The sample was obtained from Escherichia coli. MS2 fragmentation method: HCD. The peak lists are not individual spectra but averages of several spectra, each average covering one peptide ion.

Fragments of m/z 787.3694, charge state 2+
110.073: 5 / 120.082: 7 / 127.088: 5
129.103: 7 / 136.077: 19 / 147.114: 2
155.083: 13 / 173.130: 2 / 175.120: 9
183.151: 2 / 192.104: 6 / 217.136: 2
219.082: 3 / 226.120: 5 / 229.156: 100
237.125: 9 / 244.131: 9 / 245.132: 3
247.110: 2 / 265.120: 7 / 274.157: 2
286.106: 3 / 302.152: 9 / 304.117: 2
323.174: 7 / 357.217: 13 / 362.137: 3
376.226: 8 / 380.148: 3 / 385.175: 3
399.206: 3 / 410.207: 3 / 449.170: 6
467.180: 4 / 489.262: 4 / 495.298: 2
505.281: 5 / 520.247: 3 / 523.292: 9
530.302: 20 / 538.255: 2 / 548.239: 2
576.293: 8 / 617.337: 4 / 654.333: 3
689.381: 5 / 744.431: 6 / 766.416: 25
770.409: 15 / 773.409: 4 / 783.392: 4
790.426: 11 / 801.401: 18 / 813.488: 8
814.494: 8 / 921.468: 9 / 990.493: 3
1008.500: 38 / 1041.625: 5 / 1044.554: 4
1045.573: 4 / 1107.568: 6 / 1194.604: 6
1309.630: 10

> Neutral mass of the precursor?
1572.724 Da. Working: subtract the proton mass 1.00728 from the m/z, then multiply by 2.

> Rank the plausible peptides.
YTDSVSMTLSWQR, probability 0.99

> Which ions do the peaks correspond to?
136.08 imm Y | 175.12 y1 | 237.13 a2 | 247.11 b2-H2O | 265.12 b2 | 286.11 internal TDS-H2O | 304.12 internal TDS | 362.14 b3-H2O | 380.15 b3 | 449.17 b4-H2O | 467.18 b4 | 489.26 y3 | 548.24 b5-H2O | 576.29 y4 | 689.38 y5 | 790.43 y6 | 921.47 y7 | 990.49 y8-H2O | 1008.50 y8 | 1107.57 y9 | 1194.60 y10 | 1309.63 y11